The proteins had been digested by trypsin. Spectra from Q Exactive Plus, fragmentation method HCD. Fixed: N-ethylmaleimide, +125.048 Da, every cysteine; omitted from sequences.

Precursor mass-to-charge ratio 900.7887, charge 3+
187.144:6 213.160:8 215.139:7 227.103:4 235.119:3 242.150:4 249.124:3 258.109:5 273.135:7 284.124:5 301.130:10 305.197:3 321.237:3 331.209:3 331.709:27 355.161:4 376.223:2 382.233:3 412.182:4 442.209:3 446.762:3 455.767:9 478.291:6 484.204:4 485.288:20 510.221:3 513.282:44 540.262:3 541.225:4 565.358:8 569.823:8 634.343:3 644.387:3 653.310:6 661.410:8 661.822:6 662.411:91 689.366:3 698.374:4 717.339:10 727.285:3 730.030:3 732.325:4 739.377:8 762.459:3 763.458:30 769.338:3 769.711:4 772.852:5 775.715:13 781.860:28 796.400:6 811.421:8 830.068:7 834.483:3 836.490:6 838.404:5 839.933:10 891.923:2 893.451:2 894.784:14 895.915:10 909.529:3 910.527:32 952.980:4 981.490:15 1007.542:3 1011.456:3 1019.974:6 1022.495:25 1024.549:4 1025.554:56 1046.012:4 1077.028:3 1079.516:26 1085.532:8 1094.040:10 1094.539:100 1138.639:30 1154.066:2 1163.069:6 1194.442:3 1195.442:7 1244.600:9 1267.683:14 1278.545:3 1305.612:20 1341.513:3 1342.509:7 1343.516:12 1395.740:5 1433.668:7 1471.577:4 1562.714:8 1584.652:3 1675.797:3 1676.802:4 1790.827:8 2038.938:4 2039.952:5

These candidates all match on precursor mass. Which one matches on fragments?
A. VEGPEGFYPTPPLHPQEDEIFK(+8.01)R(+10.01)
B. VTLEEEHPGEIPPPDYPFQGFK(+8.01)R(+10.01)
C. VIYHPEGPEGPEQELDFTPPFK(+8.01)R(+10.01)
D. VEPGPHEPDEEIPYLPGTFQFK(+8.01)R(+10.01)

Option C, VIYHPEGPEGPEQELDFTPPFK(+8.01)R(+10.01). Ion types: b and y; matched: 1 for A, 2 for B, 44 for C and 1 for D.

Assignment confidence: secure
Interpreted peaks:
1094.539  y(19)^2+
662.411  y(5)
1025.554  y(8)
513.282  b(4)
910.527  y(7)
1138.639  y(9)
763.458  y(6)
781.860  b(14)^2+
331.709  y(5)^2+
1079.516  b(10)
1022.495  b(9)
1305.612  b(12)
485.288  a(4)
981.490  y(17)^2+
1267.683  y(10)
894.784  p-H2O^3+
775.715  y(20)^3+
895.915  b(16)^2+
717.339  b(13)^2+
301.130  internal YH
839.933  y(14)^2+
455.767  y(7)^2+
1244.600  y(21)^2+
565.358  y(4)
1085.532  y(19)-H2O^2+
213.160  b(2)
1790.827  b(16)
739.377  b(6)
569.823  y(9)^2+
1562.714  b(14)
811.421  y(13)^2+
1433.668  b(13)
273.135  internal YH-CO
830.068  y(21)^3+
1163.069  y(20)^2+
653.310  b(12)^2+
478.291  internal PPFK(+8.01)
796.400  b(7)
1019.974  b(18)^2+
2039.952  b(18) isotope
1395.740  y(11)
258.109  internal EQ
838.404  b(15)^2+
284.124  internal PEG
772.852  b(14)-H2O^2+
952.980  y(16)^2+
698.374  y(11)^2+
1046.012  y(18)^2+
355.161  internal PEQ
412.182  internal GPEQ
484.204  internal PEQE
1676.802  b(15) isotope
2038.938  b(18)
227.103  internal PE
689.366  y(11)-H2O^2+
382.233  y(6)^2+
634.343  y(10)^2+
510.221  internal PEGPE
540.262  b(10)^2+
446.762  y(7)-H2O^2+
1675.797  b(15)
1011.456  b(18)-NH3^2+
321.237  y(2)
1007.542  y(8)-H2O
235.119  internal HP
249.124  internal FT
376.223  b(3)
1154.066  y(20)-H2O^2+
893.451  b(8)